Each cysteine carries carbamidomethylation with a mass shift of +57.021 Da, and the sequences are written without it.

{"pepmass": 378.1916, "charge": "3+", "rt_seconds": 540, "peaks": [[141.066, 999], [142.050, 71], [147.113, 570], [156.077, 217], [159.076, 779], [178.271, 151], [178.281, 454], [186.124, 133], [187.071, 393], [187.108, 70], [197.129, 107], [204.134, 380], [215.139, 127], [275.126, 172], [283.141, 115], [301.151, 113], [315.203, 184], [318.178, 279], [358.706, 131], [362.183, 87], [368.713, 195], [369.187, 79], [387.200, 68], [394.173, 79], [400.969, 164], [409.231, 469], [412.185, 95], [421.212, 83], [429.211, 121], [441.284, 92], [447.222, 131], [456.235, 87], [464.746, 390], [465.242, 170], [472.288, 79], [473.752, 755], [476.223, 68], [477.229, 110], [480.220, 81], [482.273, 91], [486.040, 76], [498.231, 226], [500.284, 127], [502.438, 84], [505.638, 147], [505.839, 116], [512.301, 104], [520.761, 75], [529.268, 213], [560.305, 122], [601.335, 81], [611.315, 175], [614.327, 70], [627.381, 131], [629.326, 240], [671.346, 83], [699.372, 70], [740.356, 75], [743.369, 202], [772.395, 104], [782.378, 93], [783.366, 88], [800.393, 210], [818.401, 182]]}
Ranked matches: {"GEETRIENGK": 0.99}
Modifications: none
Theoretical neutral mass: 1131.5520 Da
Precursor mass error: +0.8 ppm
Intensity explained: 46%
Backbone bonds with an ion: 8 of 9
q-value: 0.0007
Protein's organism: Homo sapiens
Stretches of unproven order: G1-E2
Peak assignments: y1+ at 147.113, y2+ at 204.134, y3+ at 318.178, y4+ at 447.222, y5+ at 560.305, y6++ at 358.706, y7++ at 409.231, y8++ at 473.752, b2+ at 187.071, y2-H2O+ at 186.124, y2-NH3+ at 187.108, y3-NH3+ at 301.151, y4-H2O+ at 429.211, y6-NH3+ at 699.372, y8-H2O++ at 464.746, y8-NH3++ at 465.242, y9-H2O++ at 529.268, a2+ at 159.076, internal-ETR-H2O at 369.187, internal-ETR at 387.200, internal-ETRI at 500.284

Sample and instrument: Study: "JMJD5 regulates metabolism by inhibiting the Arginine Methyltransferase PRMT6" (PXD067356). The study's record names Homo sapiens and Mus musculus. Conditions of this sample: genotype: JMJD5 wild type. enzyme=trypsin. Instrument and fragmentation method: Orbitrap Fusion Lumos, HCD.